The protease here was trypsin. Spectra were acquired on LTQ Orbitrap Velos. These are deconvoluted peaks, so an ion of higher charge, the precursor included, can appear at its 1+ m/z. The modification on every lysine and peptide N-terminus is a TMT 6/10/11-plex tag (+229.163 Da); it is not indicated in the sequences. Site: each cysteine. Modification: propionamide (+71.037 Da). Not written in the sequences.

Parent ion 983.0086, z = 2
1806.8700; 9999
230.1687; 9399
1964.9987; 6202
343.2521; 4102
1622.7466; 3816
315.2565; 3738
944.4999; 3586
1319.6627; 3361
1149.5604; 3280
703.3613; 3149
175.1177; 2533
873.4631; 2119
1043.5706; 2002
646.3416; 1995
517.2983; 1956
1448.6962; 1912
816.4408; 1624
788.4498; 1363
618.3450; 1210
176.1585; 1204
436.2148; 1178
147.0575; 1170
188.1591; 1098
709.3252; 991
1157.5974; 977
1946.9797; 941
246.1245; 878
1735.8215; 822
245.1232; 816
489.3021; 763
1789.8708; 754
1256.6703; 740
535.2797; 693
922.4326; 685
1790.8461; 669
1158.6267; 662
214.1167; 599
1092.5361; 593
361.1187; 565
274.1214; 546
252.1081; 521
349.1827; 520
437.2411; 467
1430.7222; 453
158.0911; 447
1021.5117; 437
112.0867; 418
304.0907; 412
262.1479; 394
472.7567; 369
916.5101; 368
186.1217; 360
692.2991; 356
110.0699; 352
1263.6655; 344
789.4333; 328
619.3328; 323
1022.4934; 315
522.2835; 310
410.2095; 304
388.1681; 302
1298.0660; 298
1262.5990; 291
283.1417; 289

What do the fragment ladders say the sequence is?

Taking the precursor at m/z 983.0086 with its charge of 2+, we get a neutral mass of 1964.003 Da.

Take water plus a proton (19.018) as the start and read the y series from the C-terminus:
y1 175.1177: +156.0999 = R
y2 262.1479: +87.0302 = S
y3 349.1827: +87.0348 = S
y4 436.2148: +87.0321 = S
y5 535.2797: +99.0649 = V
y6 709.3252: +174.0455 = C(+71.04)
y8 922.4326: +213.1074 = tentatively G + R, or N + V, order unknown
y9 1021.5117: +99.0791 = V
y10 1092.5361: +71.0244 = A
y11 1149.5604: +57.0243 = G
y13 1319.6627: +170.1023 = tentatively A + V, or G + L/I, order unknown
y14 1448.6962: +129.0335 = E
y15 1622.7466: +174.0504 = C(+71.04)
Last y ion to MH+: 342.26 = L/I with the terminal +229.16

b-ion ladder, read starting at the N-terminus, from a single proton (1.007):
b1 343.2521: +342.2448 = L/I with the terminal +229.16
b2 517.2983: +174.0462 = C(+71.04)
b3 646.3416: +129.0433 = E
b4 703.3613: +57.0197 = G
b5 816.4408: +113.0795 = L/I
b6 873.4631: +57.0223 = G
b7 944.4999: +71.0368 = A
b8 1043.5706: +99.0707 = V
b9 1157.5974: +114.0268 = N
b10 1256.6703: +99.0729 = V
b11 1430.7222: +174.0519 = C(+71.04)

Spectrum assigned to LCEGIGAVNVCVSSSR (calc. 1964.002 Da). Note that the steps do not separate L from I.

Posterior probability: 0.99
Ion assignments:
mz,ion
112.0867,immonium R-17
158.0911,y1-17
175.1177,y1
186.1217,internal-VN-28
214.1167,internal-VN
230.1687,whole tag
245.1232,y2-17
246.1245,internal-VC-28
262.1479,y2
274.1214,internal-VC
315.2565,a1
343.2521,b1
349.1827,y3
436.2148,y4
489.3021,a2
517.2983,b2
535.2797,y5
618.3450,a3
646.3416,b3
692.2991,y6-17
703.3613,b4
709.3252,y6
788.4498,a5
816.4408,b5
873.4631,b6
916.5101,a7
922.4326,y8
944.4999,b7
1021.5117,y9
1043.5706,b8
1092.5361,y10
1149.5604,y11
1157.5974,b9
1256.6703,b10
1319.6627,y13
1430.7222,b11
1448.6962,y14
1622.7466,y15
1964.9987,parent